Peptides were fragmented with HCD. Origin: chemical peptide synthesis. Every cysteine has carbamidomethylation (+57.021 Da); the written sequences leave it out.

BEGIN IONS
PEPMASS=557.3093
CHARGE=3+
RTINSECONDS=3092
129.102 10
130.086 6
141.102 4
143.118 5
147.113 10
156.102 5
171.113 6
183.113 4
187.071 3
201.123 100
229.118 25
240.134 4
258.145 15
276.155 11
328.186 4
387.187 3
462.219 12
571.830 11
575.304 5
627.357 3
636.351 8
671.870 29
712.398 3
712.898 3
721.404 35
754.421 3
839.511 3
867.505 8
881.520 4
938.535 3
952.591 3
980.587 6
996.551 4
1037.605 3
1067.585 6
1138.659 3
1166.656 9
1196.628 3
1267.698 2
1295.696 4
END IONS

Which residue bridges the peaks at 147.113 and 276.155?
Gap of 129.042 observed, consistent with residue mass 129.043 for glutamate (E).

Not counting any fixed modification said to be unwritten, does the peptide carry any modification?
Negative.

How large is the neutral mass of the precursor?
Using (m/z − 1.00728) × 3, the mass is 1668.906 Da.

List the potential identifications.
{"DIVAEGLRQLLGEEK": "99%"}

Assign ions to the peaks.
129.102: y1-18; 130.086: y1-17; 143.118: int(VA-28); 147.113: y1; 171.113: int(VA); 187.071: int(EG); 201.123: a2; 229.118: b2; 258.145: y2-18; 276.155: y2; 328.186: b3; 387.187: y3-18; 462.219: y4; 571.830: y10^2; 575.304: y5; 636.351: y11^2; 671.870: y12^2; 712.398: y13-18^2; 712.898: y13-17^2; 721.404: y13^2

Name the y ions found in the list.
y1, y2, y4, y5, y10, y11, y12 and y13.

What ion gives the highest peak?
The peak at m/z 201.123 is a2: the first 2 residues (DI), charge 1+, minus CO.